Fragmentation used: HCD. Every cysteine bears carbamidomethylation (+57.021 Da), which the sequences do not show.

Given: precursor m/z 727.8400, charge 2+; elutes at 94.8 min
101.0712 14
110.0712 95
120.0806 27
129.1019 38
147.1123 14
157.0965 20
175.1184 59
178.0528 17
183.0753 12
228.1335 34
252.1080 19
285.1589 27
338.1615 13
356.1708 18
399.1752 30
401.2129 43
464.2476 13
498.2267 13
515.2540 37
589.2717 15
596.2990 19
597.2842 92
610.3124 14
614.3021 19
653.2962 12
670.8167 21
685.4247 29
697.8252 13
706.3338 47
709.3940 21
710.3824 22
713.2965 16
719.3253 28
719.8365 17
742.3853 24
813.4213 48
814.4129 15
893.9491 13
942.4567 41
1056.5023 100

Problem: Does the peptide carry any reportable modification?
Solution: Yes: carbamylation on the N-terminus.

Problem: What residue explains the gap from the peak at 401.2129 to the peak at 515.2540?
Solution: gap=114.0411; residue=asparagine (N); residue mass=114.0429

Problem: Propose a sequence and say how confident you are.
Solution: [+43.0058]-AFHNEAQVNPER (confidence 0.99)

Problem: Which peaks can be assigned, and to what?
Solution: y9 = 1056.5023; immonium H = 110.0712; y10^2 = 597.2842; y1 = 175.1184; y7 = 813.4213; y3 = 401.2129; y8 = 942.4567; y4 = 515.2540; int. QV = 228.1335; b3 = 399.1752; prec-NH3^2 = 719.3253; immonium F = 120.0806; y6 = 742.3853; y11^2 = 670.8167; int. HN = 252.1080; b6 = 713.2965; immonium Q = 101.0712; y4-NH3 = 498.2267

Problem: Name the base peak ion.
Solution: The peak at m/z 1056.5023 is assigned to y9, which represents the last 9 residues (NEAQVNPER), charge 1+.

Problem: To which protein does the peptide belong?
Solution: T-complex protein 1 subunit alpha (TCP1, P17987), residues 469 to 480.